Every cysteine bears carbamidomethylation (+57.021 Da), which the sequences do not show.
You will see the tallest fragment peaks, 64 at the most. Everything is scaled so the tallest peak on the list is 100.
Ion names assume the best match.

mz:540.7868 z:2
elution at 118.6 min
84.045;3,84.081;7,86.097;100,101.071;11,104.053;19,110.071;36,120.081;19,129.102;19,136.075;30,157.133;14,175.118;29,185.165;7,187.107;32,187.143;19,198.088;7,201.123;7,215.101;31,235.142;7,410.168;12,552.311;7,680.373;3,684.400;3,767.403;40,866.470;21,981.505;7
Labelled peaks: y1 = 175.12; y4 = 552.31; y5 = 680.37; y6 = 767.40; y7 = 866.47; y8 = 981.51; b2 = 215.10; a2 = 187.11; imm(Q-NH3) = 84.05; imm(L/I) = 86.10; imm(Q) = 101.07; imm(Y) = 136.08
Putative peptide: VDVSQYITR (near certain)
Mods: none
Calculated monoisotopic mass: 1079.5611 Da
Precursor mass error: -1.9 ppm
Cleavages seen: 6 of 8
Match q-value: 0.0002
Protein's organism: Pseudomonas putida

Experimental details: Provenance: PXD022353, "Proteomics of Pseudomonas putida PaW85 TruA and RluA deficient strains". Taxonomy: Pseudomonas putida KT2440. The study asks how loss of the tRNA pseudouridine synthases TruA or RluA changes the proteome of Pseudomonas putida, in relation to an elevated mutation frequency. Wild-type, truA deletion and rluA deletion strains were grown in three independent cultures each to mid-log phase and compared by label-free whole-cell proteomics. Sample details: strain: PaW85 (KT2440 isogenic); material: whole cells; genotype: wild type; medium: M9 glucose + casamino acids; time: mid-log phase. The proteins had been digested by trypsin. The data come from LTQ Orbitrap XL.